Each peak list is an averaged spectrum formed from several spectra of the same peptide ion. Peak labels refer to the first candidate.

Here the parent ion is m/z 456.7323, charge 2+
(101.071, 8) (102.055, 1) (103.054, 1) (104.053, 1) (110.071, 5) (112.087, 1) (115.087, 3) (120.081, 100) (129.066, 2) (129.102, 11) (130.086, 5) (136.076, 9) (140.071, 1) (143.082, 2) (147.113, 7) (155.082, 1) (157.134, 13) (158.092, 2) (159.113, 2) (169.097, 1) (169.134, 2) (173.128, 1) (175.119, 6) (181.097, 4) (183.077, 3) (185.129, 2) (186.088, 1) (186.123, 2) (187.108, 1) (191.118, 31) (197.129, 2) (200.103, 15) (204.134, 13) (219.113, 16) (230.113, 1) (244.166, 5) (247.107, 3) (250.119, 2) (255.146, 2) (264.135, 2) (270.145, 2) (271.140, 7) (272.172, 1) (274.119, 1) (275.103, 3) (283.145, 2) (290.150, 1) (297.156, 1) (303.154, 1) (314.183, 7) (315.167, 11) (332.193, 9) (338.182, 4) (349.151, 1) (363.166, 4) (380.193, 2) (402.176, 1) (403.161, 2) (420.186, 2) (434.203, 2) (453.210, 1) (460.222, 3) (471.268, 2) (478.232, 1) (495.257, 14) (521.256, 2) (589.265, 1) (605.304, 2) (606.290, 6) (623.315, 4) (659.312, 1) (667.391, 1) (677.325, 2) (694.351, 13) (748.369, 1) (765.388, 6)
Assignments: 147.113: y1 +K; 204.134: y2 +G; 332.193: y3 +Q; 495.257: y4 +Y; 623.315: y5 +Q; 694.351: y6 +A; 765.388: y7 +A; 219.113: b2 +FA; 290.150: b3 +A; 129.102: y1-H2O; 130.086: y1-NH3; 186.123: y2-H2O; 187.108: y2-NH3; 314.183: y3-H2O; 315.167: y3-NH3; 478.232: y4-NH3; 606.290: y5-NH3; 677.325: y6-NH3; 191.118: a2; 115.087: internal AA-CO; 143.082: internal AA; 158.092: internal QG-CO; 186.088: internal QG; 200.103: internal AQ; 271.140: internal AAQ; 349.151: internal YQG; 363.166: internal AQY; 420.186: internal QYQ; 434.203: internal AAQY; 101.071: imm Q; 120.081: imm F; 136.076: imm Y
Possible peptides: {"FAAQYQGK": 0.99}
Mods: none
Calculated monoisotopic mass: 911.4501 Da
Explained intensity: 76%
Bonds covered: 7 of 7
Source protein: Putative outer membrane porin protein NmpC (nmpC, P21420)
Stretches of unproven order: none

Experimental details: Taxon: Escherichia coli. The data were collected using HCD fragmentation.